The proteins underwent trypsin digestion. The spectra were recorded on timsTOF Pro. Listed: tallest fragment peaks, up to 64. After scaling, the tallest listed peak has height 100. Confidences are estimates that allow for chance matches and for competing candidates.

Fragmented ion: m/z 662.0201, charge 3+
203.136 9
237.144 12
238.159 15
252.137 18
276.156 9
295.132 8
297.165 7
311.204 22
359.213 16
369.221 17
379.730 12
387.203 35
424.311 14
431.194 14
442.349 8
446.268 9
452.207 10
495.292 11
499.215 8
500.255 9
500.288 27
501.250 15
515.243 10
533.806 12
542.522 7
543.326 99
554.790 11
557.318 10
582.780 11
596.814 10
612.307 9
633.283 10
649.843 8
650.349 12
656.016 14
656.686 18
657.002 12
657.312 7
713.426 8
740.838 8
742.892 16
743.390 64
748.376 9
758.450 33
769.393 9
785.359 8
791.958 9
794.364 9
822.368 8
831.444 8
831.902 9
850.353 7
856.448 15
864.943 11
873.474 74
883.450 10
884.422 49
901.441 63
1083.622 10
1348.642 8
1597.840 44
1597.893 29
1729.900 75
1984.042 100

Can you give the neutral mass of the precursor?
The neutral mass is 1983.038 Da, from (m/z − 1.00728) × 3.

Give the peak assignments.
y4 (446.268), y5 (543.326), y7 (758.450), y7++ (379.730), y8 (873.474), y10 (1083.622), y12++ (649.843), y14++ (742.892), y15 (1597.840), y16++ (864.943), b5 (557.318), b8 (901.441), y8-NH3 (856.448), y10-NH3++ (533.806), b7-H2O (769.393), b8-H2O (883.450), b8-NH3 (884.422), a3 (359.213), prec-H2O+++ (656.016), prec (1984.042), internal-MLGE (431.194), y12++ M+1 (650.349)

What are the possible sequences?
RVMLGETNPIDSKPGTIR
How sure: 0.99
Other candidates: none in contention

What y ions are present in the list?
y4, y5, y7, y8, y10, y12, y14, y15 and y16.

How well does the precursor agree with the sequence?
Theoretical m/z 662.0263; mass error -9.4 ppm.